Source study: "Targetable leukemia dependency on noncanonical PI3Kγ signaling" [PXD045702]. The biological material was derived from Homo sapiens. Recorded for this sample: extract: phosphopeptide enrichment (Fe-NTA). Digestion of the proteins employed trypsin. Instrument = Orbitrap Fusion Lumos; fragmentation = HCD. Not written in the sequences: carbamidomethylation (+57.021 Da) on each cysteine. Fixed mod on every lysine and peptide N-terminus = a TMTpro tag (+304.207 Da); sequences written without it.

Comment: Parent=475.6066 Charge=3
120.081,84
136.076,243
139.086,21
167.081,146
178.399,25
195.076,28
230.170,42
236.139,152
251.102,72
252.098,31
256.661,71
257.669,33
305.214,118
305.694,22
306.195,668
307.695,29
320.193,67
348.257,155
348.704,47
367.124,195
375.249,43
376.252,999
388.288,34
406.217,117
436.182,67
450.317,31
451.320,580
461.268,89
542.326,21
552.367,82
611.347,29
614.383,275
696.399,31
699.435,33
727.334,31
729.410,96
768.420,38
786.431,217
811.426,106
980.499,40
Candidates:
* APS(-h2o)PGDYK (confidence 85%)
Modified residues: dehydration on S3
Theoretical neutral mass: 1423.7957 Da
Mass error: +1.6 ppm
Share of listed intensity explained: 60%
Protein: Protein AF-17 (MLLT6, P55198)
Order not fixed by the main ion series: P2-S3
Ion assignments:
imm Y	136.076
internal PS(-h2o)-CO	139.086
internal PS(-h2o)	167.081
whole tag	305.214
y2++	307.695
a1	348.257
b1	376.252
internal PS(-h2o)PGD	436.182
y1	451.320
b3	542.326
y2	614.383
b5	696.399
y3	729.410
y4-H2O	768.420
y4	786.431
b6	811.426